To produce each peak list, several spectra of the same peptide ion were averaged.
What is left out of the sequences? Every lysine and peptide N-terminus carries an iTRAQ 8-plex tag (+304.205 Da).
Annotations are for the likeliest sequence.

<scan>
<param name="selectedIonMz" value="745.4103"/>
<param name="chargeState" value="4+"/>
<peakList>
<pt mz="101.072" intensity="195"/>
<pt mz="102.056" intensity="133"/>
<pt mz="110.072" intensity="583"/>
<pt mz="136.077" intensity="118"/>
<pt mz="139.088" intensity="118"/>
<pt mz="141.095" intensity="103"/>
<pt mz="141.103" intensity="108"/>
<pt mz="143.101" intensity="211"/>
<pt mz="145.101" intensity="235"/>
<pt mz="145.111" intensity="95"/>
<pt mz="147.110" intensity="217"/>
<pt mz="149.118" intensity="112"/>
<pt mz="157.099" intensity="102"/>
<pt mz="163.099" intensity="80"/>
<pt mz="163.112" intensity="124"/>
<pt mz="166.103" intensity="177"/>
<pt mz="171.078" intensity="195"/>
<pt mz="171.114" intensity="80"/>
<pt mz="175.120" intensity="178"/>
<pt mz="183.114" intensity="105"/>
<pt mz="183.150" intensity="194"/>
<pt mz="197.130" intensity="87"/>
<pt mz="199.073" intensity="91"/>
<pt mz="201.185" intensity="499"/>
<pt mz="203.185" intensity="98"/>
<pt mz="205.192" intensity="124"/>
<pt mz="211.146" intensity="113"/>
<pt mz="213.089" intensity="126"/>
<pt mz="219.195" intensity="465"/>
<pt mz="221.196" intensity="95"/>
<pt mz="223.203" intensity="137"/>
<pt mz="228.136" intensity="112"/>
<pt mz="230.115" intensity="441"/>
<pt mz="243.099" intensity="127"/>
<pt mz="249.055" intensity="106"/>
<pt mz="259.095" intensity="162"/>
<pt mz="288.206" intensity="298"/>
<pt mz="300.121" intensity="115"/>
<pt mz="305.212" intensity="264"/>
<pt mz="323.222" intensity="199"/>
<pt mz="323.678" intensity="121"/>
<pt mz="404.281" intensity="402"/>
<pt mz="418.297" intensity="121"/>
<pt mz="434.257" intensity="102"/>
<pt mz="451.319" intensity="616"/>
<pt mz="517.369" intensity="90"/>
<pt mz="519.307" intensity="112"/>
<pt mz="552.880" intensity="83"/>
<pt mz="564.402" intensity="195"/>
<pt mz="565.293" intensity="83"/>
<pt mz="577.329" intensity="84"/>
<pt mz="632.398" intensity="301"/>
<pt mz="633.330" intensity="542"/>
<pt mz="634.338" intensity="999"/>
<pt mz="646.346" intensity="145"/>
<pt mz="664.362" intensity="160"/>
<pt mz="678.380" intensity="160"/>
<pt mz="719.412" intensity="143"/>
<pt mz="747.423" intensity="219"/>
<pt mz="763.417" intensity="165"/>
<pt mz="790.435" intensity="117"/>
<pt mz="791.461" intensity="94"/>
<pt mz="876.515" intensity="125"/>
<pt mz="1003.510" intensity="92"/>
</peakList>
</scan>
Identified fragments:
y1 +K	451.319
y2 +L	564.402
b3 +SGQ	577.329
b4 +S	664.362
b5 +V	763.417
b6 +I	876.515
b16++	1003.510
b4-H2O	646.346
Imm-Q	101.072
Imm-E	102.056
Imm-H	110.072
intact tag	305.212
Rank 1: SGQSVIFNESVDHGPFPLAQLK [0.90]
Molecular formula: C121[13C]14H212N34[15N]2O39; Calculated monoisotopic mass: 2977.6123 Da; Share of listed intensity explained: 22%; Order not shown by the fragments: S1-Q3, F7-F16, P17-Q20

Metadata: The analysed material came from Escherichia coli. Fragmentation: HCD.